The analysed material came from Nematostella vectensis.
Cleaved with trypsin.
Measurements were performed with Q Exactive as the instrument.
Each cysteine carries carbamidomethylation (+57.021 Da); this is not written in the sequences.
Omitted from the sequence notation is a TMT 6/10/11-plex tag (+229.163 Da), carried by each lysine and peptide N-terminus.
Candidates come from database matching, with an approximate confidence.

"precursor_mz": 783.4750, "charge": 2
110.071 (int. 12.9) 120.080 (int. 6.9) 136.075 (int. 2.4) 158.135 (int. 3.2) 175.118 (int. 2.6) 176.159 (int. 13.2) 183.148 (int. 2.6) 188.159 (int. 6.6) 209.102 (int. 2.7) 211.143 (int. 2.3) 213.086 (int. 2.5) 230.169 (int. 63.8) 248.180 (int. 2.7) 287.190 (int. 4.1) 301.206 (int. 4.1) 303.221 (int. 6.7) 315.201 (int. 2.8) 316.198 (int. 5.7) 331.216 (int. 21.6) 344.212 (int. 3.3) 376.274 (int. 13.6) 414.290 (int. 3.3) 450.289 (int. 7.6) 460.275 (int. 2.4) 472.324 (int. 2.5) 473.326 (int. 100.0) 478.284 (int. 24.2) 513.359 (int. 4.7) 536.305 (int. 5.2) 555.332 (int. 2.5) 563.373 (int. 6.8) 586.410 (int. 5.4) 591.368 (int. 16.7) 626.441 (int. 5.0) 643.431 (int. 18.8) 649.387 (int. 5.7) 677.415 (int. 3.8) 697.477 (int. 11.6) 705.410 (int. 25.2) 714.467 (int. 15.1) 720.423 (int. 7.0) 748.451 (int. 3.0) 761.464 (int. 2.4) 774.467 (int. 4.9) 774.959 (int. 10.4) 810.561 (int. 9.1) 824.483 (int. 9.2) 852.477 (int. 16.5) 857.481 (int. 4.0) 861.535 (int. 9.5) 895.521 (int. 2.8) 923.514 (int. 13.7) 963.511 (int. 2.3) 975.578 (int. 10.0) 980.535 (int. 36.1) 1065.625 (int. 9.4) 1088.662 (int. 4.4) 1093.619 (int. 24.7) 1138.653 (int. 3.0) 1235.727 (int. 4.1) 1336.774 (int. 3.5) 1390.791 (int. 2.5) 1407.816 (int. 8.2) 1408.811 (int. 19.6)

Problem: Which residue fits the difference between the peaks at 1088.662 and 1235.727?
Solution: Delta = 147.065; match: phenylalanine (F) (residue mass 147.068).

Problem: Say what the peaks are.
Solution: immonium F (120.08) | int LP-CO (183.15) | int LP (211.14) | tag ion (230.17) | a1 (303.22) | b1 (331.22) | y1 (376.27) | a2 (450.29) | b2-H2O (460.28) | y2 (473.33) | b2 (478.28) | a3 (563.37) | y3 (586.41) | b3 (591.37) | y4 (643.43) | a4 (677.42) | b4 (705.41) | y5 (714.47) | p-H2O 2+ (774.47) | p-NH3 2+ (774.96) | a5 (824.48) | b5 (852.48) | y6 (861.54) | a6 (895.52) | b6 (923.51) | b7-NH3 (963.51) | y7 (975.58) | b7 (980.54) | a8 (1065.63) | y8 (1088.66) | b8 (1093.62) | y9 (1235.73)

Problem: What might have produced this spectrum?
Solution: {"TFLNFAGLPK": "99%"}